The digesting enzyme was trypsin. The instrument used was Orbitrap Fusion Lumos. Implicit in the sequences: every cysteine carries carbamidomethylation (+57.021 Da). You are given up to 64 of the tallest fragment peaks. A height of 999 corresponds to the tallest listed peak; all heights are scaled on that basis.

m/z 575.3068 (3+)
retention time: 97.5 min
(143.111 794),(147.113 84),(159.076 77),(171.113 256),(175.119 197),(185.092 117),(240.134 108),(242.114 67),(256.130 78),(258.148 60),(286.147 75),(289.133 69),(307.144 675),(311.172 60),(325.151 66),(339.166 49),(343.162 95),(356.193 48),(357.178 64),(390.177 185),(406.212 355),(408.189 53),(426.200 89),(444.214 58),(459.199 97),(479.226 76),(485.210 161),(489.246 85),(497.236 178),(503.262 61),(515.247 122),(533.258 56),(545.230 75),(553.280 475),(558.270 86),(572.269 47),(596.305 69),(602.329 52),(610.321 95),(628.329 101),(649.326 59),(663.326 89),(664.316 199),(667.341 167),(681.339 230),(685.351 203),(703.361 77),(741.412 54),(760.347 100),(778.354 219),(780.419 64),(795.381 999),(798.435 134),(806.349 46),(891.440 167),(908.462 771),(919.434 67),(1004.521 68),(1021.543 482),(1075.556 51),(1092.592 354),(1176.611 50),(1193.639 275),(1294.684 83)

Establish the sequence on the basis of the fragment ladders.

The neutral mass of the precursor (m/z 575.3068, 3+) is 1722.899 Da.

y series | from C-terminus | start H2O + H+ (19.018):
y1 147.113: +128.095 = K
y2 307.144: +160.031 = C(+57.02)
y3 406.212: +99.068 = V
y4 553.280: +147.068 = F
y5 681.339: +128.059 = Q
y6 795.381: +114.042 = N
y7 908.462: +113.081 = L/I
y8 1021.543: +113.081 = L/I
y9 1092.592: +71.049 = A
y10 1193.639: +101.047 = T
y11 1294.684: +101.045 = T
The gap from the last y ion to the whole peptide (MH+) is 429.22, which corresponds to a gap, not read here

b series read N-terminus first; origin at a proton (1.007):
b2 171.113: +170.106 = possibly A + V, or G + L/I (order not shown)
b3 258.148: +87.035 = S
b(n) 703.361: +445.213 = a gap, not read here

Between the cleavages of b 258.148 and y 1294.684, by the precursor mass: 172.08 = possibly A + T (order not shown)

From these steps alone: [170.106 Da]S[172.08 Da]TTALLNQFVCK. L = Leu or Ile.

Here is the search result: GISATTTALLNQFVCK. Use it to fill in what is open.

GI accounts for the 170.106 gap (calc. 170.106).
AT accounts for the 172.08 gap (calc. 172.085).
Its calculated mass is 1722.897 Da, and the precursor gives 1722.899.

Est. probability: 99%
Labelled peaks: [(147.11, "y1"), (307.14, "y2"), (406.21, "y3"), (553.28, "y4"), (681.34, "y5"), (795.38, "y6"), (908.46, "y7"), (1021.54, "y8"), (1092.59, "y9"), (1193.64, "y10"), (1294.68, "y11"), (171.11, "b2"), (258.15, "b3"), (703.36, "b8"), (289.13, "y2-H2O"), (664.32, "y5-NH3"), (778.35, "y6-NH3"), (891.44, "y7-NH3"), (1004.52, "y8-NH3"), (1075.56, "y9-NH3"), (1176.61, "y10-NH3"), (240.13, "b3-H2O"), (311.17, "b4-H2O"), (685.35, "b8-H2O"), (798.44, "b9-H2O"), (159.08, "int. SA"), (356.19, "int. LNQ"), (390.18, "int. NQF"), (489.25, "int. NQFV"), (503.26, "int. LNQF")]